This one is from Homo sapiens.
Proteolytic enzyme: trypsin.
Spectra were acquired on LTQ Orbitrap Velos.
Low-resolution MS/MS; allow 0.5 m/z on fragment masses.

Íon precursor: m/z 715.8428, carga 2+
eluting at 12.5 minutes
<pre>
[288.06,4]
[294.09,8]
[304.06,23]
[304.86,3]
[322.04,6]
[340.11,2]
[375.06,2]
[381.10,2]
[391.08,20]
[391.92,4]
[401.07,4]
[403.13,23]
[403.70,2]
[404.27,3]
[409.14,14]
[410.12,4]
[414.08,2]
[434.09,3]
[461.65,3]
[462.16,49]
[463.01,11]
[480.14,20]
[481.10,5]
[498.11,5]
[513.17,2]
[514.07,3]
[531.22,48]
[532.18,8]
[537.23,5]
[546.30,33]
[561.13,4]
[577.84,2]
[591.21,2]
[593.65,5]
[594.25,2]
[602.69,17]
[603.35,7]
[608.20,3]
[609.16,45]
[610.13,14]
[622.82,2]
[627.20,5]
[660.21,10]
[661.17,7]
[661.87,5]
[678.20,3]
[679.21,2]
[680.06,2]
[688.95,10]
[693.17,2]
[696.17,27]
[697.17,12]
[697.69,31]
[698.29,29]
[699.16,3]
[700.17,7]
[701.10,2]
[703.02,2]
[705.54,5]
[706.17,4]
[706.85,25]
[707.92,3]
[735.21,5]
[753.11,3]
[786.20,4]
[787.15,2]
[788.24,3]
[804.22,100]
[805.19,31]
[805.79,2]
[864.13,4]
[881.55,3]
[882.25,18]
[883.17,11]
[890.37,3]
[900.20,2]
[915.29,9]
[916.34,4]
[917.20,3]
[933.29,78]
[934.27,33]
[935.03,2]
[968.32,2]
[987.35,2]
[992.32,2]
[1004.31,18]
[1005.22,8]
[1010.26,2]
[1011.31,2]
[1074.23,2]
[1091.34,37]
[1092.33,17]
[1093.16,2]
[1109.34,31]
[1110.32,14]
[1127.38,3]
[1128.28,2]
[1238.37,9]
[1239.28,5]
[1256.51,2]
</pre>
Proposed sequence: EPISAESGEQVER, confident, 99%
Mass error: +1.8 ppm | Intensity explained: 72% | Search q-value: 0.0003 | Neutral mass: 1429.671 Da
Peak identities: 304.06 [y2], 403.13 [y3], 531.22 [y4], 660.21 [y5], 804.22 [y7], 933.29 [y8], 1004.31 [y9], 1091.34 [y10], 546.30 [y10++], 602.69 [y11++], 340.11 [b3], 498.11 [b5], 627.20 [b6], 900.20 [b9], 1127.38 [b11], 1256.51 [b12], 513.17 [y4-H2O], 700.17 [y6-NH3], 786.20 [y7-H2O], 915.29 [y8-H2O], 322.04 [b3-H2O], 409.14 [b4-H2O], 480.14 [b5-H2O], 609.16 [b6-H2O], 696.17 [b7-H2O], 882.25 [b9-H2O], 1010.26 [b10-H2O], 1109.34 [b11-H2O], 1238.37 [b12-H2O], 706.85 [precursor-H2O++], 481.10 [b5-H2O isotope], 532.18 [y4 isotope], 610.13 [b6-H2O isotope], 697.17 [b7-H2O isotope], 701.10 [y6-NH3 isotope], 805.19 [y7 isotope], 883.17 [b9-H2O isotope], 934.27 [y8 isotope], 1005.22 [y9 isotope], 1092.33 [y10 isotope], 1110.32 [b11-H2O isotope], 1128.28 [b11 isotope], 1239.28 [b12-H2O isotope]